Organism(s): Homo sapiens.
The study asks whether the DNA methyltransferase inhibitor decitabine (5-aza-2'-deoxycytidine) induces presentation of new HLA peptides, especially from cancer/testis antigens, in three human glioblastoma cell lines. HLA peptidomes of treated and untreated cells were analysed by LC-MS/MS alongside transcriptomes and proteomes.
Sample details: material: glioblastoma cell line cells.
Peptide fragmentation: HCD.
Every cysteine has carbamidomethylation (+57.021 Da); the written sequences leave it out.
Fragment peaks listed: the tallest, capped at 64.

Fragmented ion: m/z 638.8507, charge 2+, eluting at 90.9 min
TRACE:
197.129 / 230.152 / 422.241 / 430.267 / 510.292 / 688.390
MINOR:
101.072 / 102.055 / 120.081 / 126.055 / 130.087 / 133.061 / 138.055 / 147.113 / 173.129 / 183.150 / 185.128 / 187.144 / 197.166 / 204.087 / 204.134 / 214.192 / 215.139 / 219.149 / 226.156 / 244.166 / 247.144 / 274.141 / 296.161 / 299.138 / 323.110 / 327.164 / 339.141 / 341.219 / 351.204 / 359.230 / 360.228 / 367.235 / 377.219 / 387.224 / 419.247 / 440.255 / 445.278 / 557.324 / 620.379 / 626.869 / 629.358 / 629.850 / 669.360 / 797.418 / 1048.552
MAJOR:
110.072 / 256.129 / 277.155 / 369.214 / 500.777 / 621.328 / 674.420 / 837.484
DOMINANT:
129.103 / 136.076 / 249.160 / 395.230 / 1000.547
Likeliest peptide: YIYYTKLQGK (confidence 0.99)
Formula: C62H93N13O16
Theoretical neutral mass: 1275.6863 Da
Error: +0.4 ppm
Matched intensity: 53%
Backbone bonds with an ion: 7 of 9
Protein match: Seizure 6-like protein 2 (SEZ6L2, Q6UXD5)
Observed mass: 1275.687 Da
Peaks accounted for:
| m/z | ion |
|---|---|
| 147.113 | y1+ |
| 204.134 | y2+ |
| 445.278 | y4+ |
| 674.420 | y6+ |
| 837.484 | y7+ |
| 419.247 | y7++ |
| 1000.547 | y8+ |
| 500.777 | y8++ |
| 557.324 | y9++ |
| 277.155 | b2+ |
| 129.103 | y1-H2O+ |
| 130.087 | y1-NH3+ |
| 249.160 | a2+ |
| 629.850 | p-H2O++ |
| 230.152 | TK internal |
| 101.072 | Q immonium |
| 136.076 | Y immonium |